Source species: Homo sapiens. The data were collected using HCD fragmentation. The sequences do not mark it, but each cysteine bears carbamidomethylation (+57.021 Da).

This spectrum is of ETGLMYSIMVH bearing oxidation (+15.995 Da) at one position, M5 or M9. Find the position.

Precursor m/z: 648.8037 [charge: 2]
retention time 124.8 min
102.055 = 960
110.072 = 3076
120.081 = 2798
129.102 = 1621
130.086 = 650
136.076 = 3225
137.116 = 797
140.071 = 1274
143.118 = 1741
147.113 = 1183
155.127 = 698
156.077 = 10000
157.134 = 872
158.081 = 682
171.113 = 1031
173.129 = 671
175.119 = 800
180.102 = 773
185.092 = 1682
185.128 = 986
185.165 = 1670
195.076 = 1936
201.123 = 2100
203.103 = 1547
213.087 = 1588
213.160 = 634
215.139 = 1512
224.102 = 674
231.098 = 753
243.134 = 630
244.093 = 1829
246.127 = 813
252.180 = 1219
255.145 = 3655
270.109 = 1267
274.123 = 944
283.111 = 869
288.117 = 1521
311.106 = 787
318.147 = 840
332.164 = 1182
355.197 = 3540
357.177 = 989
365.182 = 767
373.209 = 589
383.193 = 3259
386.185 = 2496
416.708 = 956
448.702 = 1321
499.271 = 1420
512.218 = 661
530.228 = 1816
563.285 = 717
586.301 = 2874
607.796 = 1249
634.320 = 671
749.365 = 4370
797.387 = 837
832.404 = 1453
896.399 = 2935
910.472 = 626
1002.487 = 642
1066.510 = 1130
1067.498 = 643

y3 at 386.185, y5 at 586.301 and y6 at 749.365 can be explained by M5 but not by M9. The site is M5, that is, ETGLM[Oxidation]YSIMVH.

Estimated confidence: confident, 99%
Ions assigned: y1 (156.077), y2 (255.145), y3 (386.185), y4 (499.271), y5 (586.301), y6 (749.365), y7 (896.399), y7++ (448.702), y9 (1066.510), b2 (231.098), b3 (288.117), y7-CH4SO (832.404), y7-CH4SO++ (416.708), b2-H2O (213.087), b3-H2O (270.109), b4-H2O (383.193), b5-H2O (530.228), a1 (102.055), a2 (203.103), internal-GL-CO (143.118), internal-GL (171.113), internal-SI-CO (173.129), internal-SI (201.123), internal-M[Oxidation]Y-CO (283.111), internal-M[Oxidation]Y (311.106), internal-GLM[Oxidation] (318.147), internal-SIM (332.164), Imm-H (110.072), Imm-Y (136.076)